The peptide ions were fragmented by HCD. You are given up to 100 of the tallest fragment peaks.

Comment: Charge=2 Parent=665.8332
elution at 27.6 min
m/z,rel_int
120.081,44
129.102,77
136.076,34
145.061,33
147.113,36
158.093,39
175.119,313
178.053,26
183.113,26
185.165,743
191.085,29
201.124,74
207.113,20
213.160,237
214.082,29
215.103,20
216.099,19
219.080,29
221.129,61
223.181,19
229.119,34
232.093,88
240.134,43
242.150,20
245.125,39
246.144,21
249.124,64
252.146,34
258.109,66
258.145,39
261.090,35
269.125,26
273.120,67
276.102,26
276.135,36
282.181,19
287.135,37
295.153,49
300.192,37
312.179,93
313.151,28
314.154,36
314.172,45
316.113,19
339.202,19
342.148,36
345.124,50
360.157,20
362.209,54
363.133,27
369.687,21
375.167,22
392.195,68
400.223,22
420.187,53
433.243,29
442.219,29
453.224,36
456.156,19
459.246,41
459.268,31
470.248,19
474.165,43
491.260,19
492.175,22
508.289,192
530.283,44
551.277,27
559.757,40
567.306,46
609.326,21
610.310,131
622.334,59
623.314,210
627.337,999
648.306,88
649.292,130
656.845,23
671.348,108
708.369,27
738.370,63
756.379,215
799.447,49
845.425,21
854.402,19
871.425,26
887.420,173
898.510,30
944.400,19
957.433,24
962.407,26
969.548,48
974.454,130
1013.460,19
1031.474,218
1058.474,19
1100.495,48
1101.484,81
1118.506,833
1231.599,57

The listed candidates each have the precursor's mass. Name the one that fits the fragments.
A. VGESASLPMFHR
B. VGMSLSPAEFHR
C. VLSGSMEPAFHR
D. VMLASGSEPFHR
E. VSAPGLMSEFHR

VLSGSMEPAFHR, labeled C. Match counts for b and y ions: 4 for A, 6 for B, 14 for C, 4 for D and 5 for E.

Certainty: very high, 99%
Peak assignments: 120.081: immonium F, 145.061: int SG, 158.093: y1-17, 175.119: y1, 183.113: int LS-18, 185.165: a2, 191.085: int SM-28, 201.124: int LS, 213.160: b2, 214.082: int SGS-18, 219.080: int SM, 232.093: int SGS, 240.134: int LSG-18, 258.145: int LSG, 261.090: int ME, 276.102: int GSM, 282.181: b3-18, 295.153: y2-17, 300.192: b3, 312.179: y2, 339.202: b4-18, 363.133: int SGSM, 369.687: y6-18(2+), 442.219: y3-17, 453.224: int PAFH, 459.246: y3, 530.283: y4, 559.757: y10(2+), 610.310: y5-17, 627.337: y5, 738.370: y6-18, 756.379: y6, 854.402: b9-18, 887.420: y7, 957.433: y8-17, 974.454: y8, 1013.460: y9-18, 1031.474: y9, 1100.495: y10-18, 1101.484: y10-17, 1118.506: y10, 1231.599: y11